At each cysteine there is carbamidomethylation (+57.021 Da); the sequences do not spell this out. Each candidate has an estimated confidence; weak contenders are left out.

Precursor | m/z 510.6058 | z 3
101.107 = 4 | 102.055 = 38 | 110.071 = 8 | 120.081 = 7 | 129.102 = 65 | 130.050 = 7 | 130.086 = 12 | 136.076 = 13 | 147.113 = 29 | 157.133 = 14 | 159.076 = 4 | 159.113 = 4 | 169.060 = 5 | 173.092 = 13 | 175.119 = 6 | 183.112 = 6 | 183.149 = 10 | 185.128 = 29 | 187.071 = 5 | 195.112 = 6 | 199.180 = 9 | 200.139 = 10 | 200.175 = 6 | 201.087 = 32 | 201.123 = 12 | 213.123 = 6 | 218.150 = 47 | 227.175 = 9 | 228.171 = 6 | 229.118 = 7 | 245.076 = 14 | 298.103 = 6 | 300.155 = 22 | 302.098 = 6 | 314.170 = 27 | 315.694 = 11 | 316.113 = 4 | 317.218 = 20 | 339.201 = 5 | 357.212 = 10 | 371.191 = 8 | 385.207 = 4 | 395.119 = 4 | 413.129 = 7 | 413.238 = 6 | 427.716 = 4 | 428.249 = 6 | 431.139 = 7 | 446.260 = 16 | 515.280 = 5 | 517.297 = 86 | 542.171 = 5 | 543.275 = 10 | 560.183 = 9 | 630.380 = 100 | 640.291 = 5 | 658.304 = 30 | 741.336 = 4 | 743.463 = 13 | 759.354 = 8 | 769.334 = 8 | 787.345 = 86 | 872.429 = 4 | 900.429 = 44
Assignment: KVEGEDEIIAEVAK
How sure: firm, 99%
PTMs: none
Formula: C66H112N16O25
Calculated monoisotopic mass: 1528.7985 Da
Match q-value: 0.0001
From protein: BMA-SRAP-1 (Bma-srap-1, A0A4E9FCR9)
Position in protein: 1636-1649
Taxon: Brugia malayi
Stretches of unproven order: K1-V2, G4-E5
Assigned peaks: 101.11 = a1, 102.06 = imm. E, 129.10 = y1-H2O, 130.09 = y1-NH3, 147.11 = y1, 157.13 = IA-CO internal, 159.08 = EG-CO internal, 159.11 = y3(2+), 169.06 = EG-H2O internal, 173.09 = AE-CO internal, 185.13 = IA internal, 187.07 = EG internal, 199.18 = II-CO internal, 200.14 = y2-H2O, 200.18 = a2, 201.09 = AE internal, 201.12 = y2-NH3, 218.15 = y2, 227.18 = II internal, 228.17 = b2, 229.12 = VE internal, 245.08 = ED internal, 298.10 = EGE-H2O internal, 300.16 = AEV internal, 302.10 = GED internal, 314.17 = IAE internal, 315.69 = y6(2+), 316.11 = EGE internal, 317.22 = y3, 339.20 = b3-H2O, 357.21 = b3, 371.19 = AEVA internal, 413.24 = IAEV internal, 428.25 = y4-H2O, 431.14 = EGED internal, 446.26 = y4, 515.28 = a5, 517.30 = y5, 543.28 = b5, 630.38 = y6, 640.29 = b6-H2O, 658.30 = b6, 743.46 = y7, 759.35 = a7, 769.33 = b7-H2O, 787.35 = b7, 872.43 = a8, 900.43 = b8

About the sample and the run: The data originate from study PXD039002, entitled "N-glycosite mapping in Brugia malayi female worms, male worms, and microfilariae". Sample origin: Brugia malayi. Conditions of this sample: material: whole worms; time: adult male; treatment: PNGase F deglycosylation in 18O water; extract: total tryptic peptides (no enrichment). Protease: trypsin. Data acquired on Q Exactive.